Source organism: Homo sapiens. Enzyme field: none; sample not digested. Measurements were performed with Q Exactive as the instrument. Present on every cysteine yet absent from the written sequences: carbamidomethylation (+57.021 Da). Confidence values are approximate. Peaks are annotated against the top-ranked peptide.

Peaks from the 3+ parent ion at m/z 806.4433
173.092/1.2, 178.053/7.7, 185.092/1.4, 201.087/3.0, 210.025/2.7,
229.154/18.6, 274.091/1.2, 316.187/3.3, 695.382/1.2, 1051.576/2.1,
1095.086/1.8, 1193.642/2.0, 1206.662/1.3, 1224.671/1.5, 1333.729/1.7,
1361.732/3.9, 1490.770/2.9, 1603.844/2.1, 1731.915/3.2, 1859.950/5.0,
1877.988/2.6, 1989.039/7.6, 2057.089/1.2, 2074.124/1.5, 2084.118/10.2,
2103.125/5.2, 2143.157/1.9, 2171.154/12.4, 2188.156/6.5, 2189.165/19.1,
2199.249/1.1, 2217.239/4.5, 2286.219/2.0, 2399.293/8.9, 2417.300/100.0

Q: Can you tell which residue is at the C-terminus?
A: That is leucine or isoleucine (L/I).

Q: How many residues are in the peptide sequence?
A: 21 residues long.

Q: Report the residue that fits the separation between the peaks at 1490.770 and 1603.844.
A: The difference is 113.074, which corresponds to leucine or isoleucine (L/I), residue mass 113.084.

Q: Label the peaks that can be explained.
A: 229.154 is y2 | 316.187 is y3 | 1193.642 is y10 | 2217.239 is y19 | 201.087 is b2 | 1224.671 is b11 | 1361.732 is b12 | 1490.770 is b13 | 1603.844 is b14 | 1731.915 is b15 | 1989.039 is b17 | 1051.576 is b18 2+ | 2189.165 is b19 | 1095.086 is b19 2+ | 2286.219 is b20 | 1206.662 is b11-H2O | 2084.118 is b18-H2O | 2171.154 is b19-H2O | 173.092 is a2 | 1333.729 is a12 | 2417.300 is prec | 185.092 is int. SP

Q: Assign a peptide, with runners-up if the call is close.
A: AELQEGARQKLHELQEKLSPL
ID confidence: confident

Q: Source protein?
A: Apolipoprotein A-I (APOA1, P02647), residues 148 to 168.

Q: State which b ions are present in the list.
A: b2, b11, b12, b13, b14, b15, b17, b18, b19 and b20.

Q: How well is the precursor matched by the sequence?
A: With a calculated m/z of 806.4431, the error comes to +0.3 ppm.